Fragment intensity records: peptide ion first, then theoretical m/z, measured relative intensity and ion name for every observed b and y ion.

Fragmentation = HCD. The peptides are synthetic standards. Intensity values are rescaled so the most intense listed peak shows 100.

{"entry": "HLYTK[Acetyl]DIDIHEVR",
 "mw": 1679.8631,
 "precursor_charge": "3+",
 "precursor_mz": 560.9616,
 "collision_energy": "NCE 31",
 "peak_mz": [1166.616,1141.589,1028.505,996.511,881.484,800.394,772.409,768.400,715.867,685.367,653.373,634.336,583.812,540.289,441.246,414.214,403.230,400.701,384.704,327.190,274.187,270.648,251.150,175.119],
 "I": [27.0,11.0,43.0,72.0,29.0,82.0,14.0,96.0,59.0,13.0,53.0,50.0,32.0,100.0,41.0,9.0,57.0,29.0,15.0,67.0,56.0,81.0,95.0,26.0],
 "assignment": ["y9","b9","b8","y8","y7","b6","y12^2","y6","y11^2","b5","y5","y10^2","y9^2","y4","y7^2","b3","y3","b6^2","y6^2","y5^2","y2","y4^2","b2","y1"]}

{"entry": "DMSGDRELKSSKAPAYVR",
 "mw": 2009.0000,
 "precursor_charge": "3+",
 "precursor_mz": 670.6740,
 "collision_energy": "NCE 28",
 "peak_mz": [1032.478,978.537,918.451,904.383,891.505,882.474,868.917,838.958,804.473,791.299,703.341,676.378,667.822,605.341,603.775,560.259,553.819,516.743,508.288,489.772,446.256,437.251,303.174,247.075,175.119],
 "I": [15.0,13.0,4.0,12.0,12.0,25.0,4.0,6.0,12.0,6.0,73.0,60.0,64.0,100.0,7.0,11.0,4.0,3.0,3.0,15.0,6.0,2.0,11.0,5.0,18.0],
 "assignment": ["b9","y9","b17^2","b8","y8","y16^2","b16^2","y15^2","y7","b7","b13^2","y6","b12^2","y5","b11^2","b10^2","y10^2","b9^2","y4","y9^2","y8^2","y3","y5^2","b2","y1"]}

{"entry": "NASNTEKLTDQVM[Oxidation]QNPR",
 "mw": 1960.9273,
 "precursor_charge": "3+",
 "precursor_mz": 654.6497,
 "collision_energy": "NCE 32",
 "peak_mz": [1217.594,1104.510,1074.506,1003.463,959.479,888.436,858.432,845.415,788.393,760.377,745.348,661.309,514.273,502.235,386.215,380.692,331.158,273.119,272.172,175.119],
 "I": [17.0,32.0,4.0,28.0,6.0,15.0,10.0,6.0,5.0,42.0,8.0,100.0,47.0,5.0,26.0,5.0,6.0,5.0,45.0,9.0],
 "assignment": ["y10","y9","b10","y8","b9","y7","b8","y14^2","y13^2","y6","b7","y5","y4","y8^2","y3","y6^2","y5^2","b3","y2","y1"]}

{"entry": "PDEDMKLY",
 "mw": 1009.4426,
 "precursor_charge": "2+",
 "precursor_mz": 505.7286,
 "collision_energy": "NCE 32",
 "peak_mz": [913.397,829.376,798.370,716.292,588.197,554.301,457.157,423.260,415.192,342.130,295.165,213.087,182.081],
 "I": [31.0,12.0,14.0,35.0,33.0,16.0,100.0,21.0,24.0,29.0,40.0,63.0,75.0],
 "assignment": ["y7","b7","y6","b6","b5","y4","b4","y3","b7^2","b3","y2","b2","y1"]}